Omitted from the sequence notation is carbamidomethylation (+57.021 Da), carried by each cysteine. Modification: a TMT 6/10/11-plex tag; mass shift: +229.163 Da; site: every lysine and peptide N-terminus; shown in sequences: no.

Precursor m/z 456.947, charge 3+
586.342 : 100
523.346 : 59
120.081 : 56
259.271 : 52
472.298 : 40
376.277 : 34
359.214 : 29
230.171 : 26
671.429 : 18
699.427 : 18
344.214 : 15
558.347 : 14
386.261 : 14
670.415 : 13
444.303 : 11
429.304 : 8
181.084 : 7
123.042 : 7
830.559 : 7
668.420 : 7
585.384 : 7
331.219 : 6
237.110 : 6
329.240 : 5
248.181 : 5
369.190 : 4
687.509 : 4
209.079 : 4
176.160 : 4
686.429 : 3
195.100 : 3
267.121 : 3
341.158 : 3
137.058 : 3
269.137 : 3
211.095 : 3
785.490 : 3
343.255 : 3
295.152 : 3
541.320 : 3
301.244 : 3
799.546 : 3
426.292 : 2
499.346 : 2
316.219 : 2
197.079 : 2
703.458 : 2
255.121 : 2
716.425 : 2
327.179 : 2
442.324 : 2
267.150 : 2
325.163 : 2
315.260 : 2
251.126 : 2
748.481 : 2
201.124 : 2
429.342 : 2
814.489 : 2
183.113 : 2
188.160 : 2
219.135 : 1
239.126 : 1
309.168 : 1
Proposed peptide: EINIFFK (very strong)
Mods: only the fixed ones | Molecular formula: C61[13C]8H107N11[15N]2O15 | Bond coverage: 6 of 6 | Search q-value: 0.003 | Species: Bacillus subtilis | Order not fixed by the main ion series: none
Assignments:
F immonium 120.081
cleaved tag 230.171
a1+ 331.219
b1+ 359.214
y1+ 376.277
a2+ 444.303
b2+ 472.298
y2+ 523.346
a3+ 558.347
b3+ 586.342
y3+ 670.415
a4+ 671.429
b4+ 699.427

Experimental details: Source organism: Bacillus subtilis PY79. Sample conditions: strain: PY79; material: mature spores; extract: high pH reversed-phase peptide fraction; fraction: 7. The digestion used trypsin. Instrument | Orbitrap Fusion.